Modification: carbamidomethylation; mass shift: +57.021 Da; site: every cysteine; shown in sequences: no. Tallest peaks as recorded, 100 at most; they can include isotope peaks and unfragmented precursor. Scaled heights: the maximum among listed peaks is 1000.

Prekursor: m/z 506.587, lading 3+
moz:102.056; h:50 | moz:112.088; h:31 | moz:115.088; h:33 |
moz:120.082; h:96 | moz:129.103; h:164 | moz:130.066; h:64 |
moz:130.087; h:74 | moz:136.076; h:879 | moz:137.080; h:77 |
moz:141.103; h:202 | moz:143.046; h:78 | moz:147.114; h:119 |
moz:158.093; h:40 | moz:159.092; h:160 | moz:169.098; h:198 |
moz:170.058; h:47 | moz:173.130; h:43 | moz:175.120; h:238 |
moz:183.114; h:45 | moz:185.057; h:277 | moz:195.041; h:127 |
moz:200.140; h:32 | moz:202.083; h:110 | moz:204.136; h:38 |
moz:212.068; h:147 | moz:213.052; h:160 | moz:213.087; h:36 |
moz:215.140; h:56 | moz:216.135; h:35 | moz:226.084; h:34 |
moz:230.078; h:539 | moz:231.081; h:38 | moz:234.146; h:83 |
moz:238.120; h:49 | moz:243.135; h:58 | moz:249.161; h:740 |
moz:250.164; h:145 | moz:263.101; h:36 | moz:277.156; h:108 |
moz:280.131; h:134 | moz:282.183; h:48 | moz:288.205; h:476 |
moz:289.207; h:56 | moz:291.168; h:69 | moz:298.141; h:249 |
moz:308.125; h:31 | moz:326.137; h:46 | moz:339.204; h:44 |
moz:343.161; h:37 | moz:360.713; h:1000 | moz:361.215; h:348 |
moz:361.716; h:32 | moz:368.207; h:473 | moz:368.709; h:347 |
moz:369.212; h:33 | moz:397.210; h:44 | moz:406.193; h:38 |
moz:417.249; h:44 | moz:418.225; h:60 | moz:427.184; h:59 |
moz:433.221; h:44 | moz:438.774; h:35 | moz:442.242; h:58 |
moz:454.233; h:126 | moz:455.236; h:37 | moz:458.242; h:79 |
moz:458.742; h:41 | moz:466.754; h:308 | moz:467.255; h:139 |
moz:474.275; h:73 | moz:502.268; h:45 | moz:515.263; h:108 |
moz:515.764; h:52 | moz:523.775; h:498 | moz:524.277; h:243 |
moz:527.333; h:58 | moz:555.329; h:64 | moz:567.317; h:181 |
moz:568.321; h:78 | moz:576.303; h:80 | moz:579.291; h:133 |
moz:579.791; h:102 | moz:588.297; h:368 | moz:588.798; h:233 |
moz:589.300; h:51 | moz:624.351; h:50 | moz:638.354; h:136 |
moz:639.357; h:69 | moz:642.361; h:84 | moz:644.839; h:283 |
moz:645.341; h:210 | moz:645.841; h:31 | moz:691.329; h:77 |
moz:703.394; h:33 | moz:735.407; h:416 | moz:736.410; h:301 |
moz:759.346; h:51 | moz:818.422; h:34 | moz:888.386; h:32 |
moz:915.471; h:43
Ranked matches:
  DNLENPDFREIR, 99%
PTMs: none
Elemental formula: C64H100N20O23
Theoretical neutral mass: 1516.7270 Da
Order taken from the database: D1-N2, F8-R9
Identified fragments: immonium E at 102.056 | immonium R-NH3 at 112.088 | immonium F at 120.082 | y1-NH3 at 158.093 | y1 at 175.120 | a2 at 202.083 | b2-H2O at 212.068 | b2-NH3 at 213.052 | int. PD at 213.087 | int. LE-CO at 215.140 | b2 at 230.078 | b2 M+1 at 231.081 | int. LE at 243.135 | y2 at 288.205 | y2 M+1 at 289.207 | b3-NH3 at 326.137 | b3 at 343.161 | y5 2+ at 360.713 | y5 2+ M+1 at 361.215 | y5 2+ M+2 at 361.716 | y3 at 417.249 | y6 2+ at 418.225 | int. FRE at 433.221 | int. LENP at 454.233 | int. LENP M+1 at 455.236 | y7-NH3 2+ at 458.242 | y7-NH3 2+ M+1 at 458.742 | y7 2+ at 466.754 | y7 2+ M+1 at 467.255 | y8-NH3 2+ at 515.263 | y8-NH3 2+ M+1 at 515.764 | y8 2+ at 523.775 | y8 2+ M+1 at 524.277 | y9-H2O 2+ at 579.291 | y9-H2O 2+ M+1 at 579.791 | y9 2+ at 588.297 | y9 2+ M+1 at 588.798 | y9 2+ M+2 at 589.300 | y10 2+ at 644.839 | y10 2+ M+1 at 645.341 | y10 2+ M+2 at 645.841 | y5-NH3 at 703.394 | y6-NH3 at 818.422 | y7-NH3 at 915.471
Likely also present: RPTSISWDGLDSGK, charge 3, m/z 506.93; its peaks: y1 at 147.114 | y2 at 204.136 | y3 at 291.168 | y4 at 406.193 | b4 at 442.242 | b5 at 555.329 | y6 at 576.303 | b6 at 642.361 | y7 at 691.329

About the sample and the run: Material from Homo sapiens was analysed. The protease used was trypsin. The experiment used HCD for fragmentation.